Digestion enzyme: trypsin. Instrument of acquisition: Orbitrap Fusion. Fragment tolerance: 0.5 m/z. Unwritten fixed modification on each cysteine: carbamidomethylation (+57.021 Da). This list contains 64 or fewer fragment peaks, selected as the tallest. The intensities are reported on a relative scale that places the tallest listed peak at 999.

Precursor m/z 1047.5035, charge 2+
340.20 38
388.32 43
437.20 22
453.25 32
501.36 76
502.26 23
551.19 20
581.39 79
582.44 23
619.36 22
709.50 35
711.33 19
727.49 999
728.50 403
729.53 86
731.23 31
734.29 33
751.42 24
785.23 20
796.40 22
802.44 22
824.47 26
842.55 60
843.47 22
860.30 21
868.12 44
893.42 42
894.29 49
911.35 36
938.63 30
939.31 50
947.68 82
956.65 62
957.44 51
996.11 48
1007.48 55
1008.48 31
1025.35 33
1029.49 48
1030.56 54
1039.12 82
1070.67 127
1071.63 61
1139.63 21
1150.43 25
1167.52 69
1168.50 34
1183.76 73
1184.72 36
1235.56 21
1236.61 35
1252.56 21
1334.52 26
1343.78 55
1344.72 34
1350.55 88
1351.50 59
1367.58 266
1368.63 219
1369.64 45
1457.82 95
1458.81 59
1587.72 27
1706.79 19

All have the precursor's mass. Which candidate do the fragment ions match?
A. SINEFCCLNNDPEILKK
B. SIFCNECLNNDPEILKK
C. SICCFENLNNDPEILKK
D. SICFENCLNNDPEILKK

The peptide is SICFENCLNNDPEILKK (D). A count of matched b and y ions gives 14 for A, 14 for B, 12 for C and 16 for D.

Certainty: 99%
Peak labels: {"y6+": 727.49, "y6+ 13C": 728.50, "b11+": 1367.58, "b11+ 13C": 1368.63, "y9+": 1070.67, "y12+": 1457.82, "b11-NH3+": 1350.55, "y15++": 947.68, "y4+": 501.36, "y10+": 1183.76, "y8+": 956.65, "y9+ 13C": 1071.63, "y7+": 842.55, "y12+ 13C": 1458.81, "b11-NH3+ 13C": 1351.50, "y11+": 1343.78, "b8-NH3+": 1007.48, "b7-NH3+": 894.29, "y3+": 388.32, "b7-H2O+": 893.42, "y10+ 13C": 1184.72, "b7+": 911.35, "y6-H2O+": 709.50, "y11+ 13C": 1344.72, "b6-NH3+": 734.29, "b8-NH3+ 13C": 1008.48, "y8-H2O+": 938.63, "y7-H2O+": 824.47, "b6+": 751.42, "y4+ 13C": 502.26, "y7+ 13C": 843.47, "b5-H2O+": 619.36, "b10+": 1252.56, "b10-NH3+": 1235.56, "b14+": 1706.79}